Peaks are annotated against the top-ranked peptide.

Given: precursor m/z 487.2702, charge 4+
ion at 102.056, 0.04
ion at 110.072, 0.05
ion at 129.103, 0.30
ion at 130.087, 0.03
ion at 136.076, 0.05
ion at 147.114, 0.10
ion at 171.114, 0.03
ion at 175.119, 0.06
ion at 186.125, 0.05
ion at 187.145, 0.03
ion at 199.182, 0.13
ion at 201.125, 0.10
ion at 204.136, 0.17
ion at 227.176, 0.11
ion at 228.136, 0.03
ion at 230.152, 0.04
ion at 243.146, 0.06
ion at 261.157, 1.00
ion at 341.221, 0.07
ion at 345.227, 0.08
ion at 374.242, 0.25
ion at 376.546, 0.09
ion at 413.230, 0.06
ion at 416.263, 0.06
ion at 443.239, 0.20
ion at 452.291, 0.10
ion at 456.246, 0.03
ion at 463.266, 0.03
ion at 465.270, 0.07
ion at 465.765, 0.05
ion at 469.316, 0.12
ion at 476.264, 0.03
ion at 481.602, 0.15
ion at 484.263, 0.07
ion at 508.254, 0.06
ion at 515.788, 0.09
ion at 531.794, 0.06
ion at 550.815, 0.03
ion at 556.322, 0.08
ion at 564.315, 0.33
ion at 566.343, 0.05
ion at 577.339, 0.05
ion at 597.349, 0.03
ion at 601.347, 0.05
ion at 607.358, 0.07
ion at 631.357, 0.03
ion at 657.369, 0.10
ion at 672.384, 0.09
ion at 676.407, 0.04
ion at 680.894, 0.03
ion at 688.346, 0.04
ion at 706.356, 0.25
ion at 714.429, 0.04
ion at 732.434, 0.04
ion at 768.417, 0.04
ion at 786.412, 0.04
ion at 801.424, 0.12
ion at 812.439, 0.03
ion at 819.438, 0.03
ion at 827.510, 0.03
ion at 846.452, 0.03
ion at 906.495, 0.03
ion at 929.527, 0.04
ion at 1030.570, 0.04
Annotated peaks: immonium E 102.06, immonium H 110.07, a2 171.11, y1 175.12, y3 345.23, y11³⁺ 376.55, y4 416.26, int PTKE 456.25, y9²⁺ 465.27, y10²⁺ 515.79, y11²⁺ 564.32, y6 601.35, y7 672.38, b7-H2O 688.35, b7 706.36, y8 801.42, b8 819.44, y9 929.53, y10 1030.57
Match: TPHEALGIPTKEANAAGLR 0.99
Molecular formula: C84H140N26O27 | Calculated mass: 1945.0381 Da | Precursor mass error: +7.0 ppm | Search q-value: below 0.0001 | From protein: Glutamate mutase epsilon subunit (glmE, A0A8S0VVH7) | Protein's organism: Acididesulfobacillus acetoxydans
Another precursor seems to contribute: TKALYVETIGNPR, charge 3, m/z 487.94; its peaks: b2 230.15, y4 443.24, y5 556.32, b5 577.34, y6 657.37, b6 676.41, y7 786.41, b8 906.50

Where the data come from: The sample derives from Acididesulfobacillus acetoxydans. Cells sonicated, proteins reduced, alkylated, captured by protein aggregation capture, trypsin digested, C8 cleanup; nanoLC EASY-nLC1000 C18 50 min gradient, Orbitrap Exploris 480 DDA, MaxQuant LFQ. Experimental condition: strain: DSM 29876; material: cells; medium: anoxic basal medium with glycerol and yeast extract; time: mid-exponential phase; treatment: nitrate as electron acceptor (20 mM nitrate). Proteins were cut into peptides with trypsin. Peptides were fragmented with HCD and the spectra were recorded on Orbitrap Exploris 480.